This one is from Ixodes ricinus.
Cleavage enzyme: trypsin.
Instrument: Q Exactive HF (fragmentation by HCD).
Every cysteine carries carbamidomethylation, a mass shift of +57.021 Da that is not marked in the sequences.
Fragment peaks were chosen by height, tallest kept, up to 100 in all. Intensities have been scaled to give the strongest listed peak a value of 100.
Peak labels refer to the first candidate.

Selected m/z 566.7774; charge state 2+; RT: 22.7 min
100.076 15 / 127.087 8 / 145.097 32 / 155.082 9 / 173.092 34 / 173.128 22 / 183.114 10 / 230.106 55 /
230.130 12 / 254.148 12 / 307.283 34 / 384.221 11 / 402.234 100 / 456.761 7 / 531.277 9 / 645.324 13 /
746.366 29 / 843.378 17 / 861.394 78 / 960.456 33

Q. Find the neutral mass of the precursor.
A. Using (m/z − 1.00728) × 2, the mass is 1131.540 Da.

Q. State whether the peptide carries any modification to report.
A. No, nothing to report.

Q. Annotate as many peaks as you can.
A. 402.234 is y4 | 531.277 is y5 +E | 645.324 is y6 +N | 746.366 is y7 +T | 861.394 is y8 +D | 960.456 is y9 +V | 173.092 is b2 +AT | 384.221 is y4-H2O | 843.378 is y8-H2O | 155.082 is b2-H2O | 254.148 is b3-H2O | 145.097 is a2

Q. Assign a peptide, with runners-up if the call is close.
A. ATVDTNEPGTK, secure

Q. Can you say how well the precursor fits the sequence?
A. The m/z calculates to 566.7777, so the error is -0.5 ppm.